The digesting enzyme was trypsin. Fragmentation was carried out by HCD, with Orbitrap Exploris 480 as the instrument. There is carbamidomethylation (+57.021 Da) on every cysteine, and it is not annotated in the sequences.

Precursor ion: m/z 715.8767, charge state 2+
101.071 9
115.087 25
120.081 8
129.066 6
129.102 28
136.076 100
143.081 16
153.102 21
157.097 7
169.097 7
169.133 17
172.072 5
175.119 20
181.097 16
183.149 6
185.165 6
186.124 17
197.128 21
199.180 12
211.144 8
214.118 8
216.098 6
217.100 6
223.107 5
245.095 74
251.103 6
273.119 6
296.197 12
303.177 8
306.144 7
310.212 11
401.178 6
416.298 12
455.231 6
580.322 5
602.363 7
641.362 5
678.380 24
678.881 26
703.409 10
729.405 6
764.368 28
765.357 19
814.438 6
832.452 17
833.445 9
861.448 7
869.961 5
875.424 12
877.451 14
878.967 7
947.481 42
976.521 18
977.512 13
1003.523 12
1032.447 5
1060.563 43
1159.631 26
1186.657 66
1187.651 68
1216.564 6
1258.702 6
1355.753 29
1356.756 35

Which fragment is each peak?
136.076 = imm(Y), 175.119 = y1, 181.097 = b2-CH4SO, 217.100 = a2, 245.095 = b2, 303.177 = y3, 310.212 = int(PIV), 455.231 = b4, 764.368 = y7, 877.451 = y8, 976.521 = y9, 1186.657 = y11, 1187.651 = y11 isotope

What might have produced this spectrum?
{"PM(ox)PIVIPSYNGAR": "very strong"}

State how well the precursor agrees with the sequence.
The calculated value is m/z 715.8767, and the resulting error is +0.1 ppm.

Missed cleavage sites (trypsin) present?
None.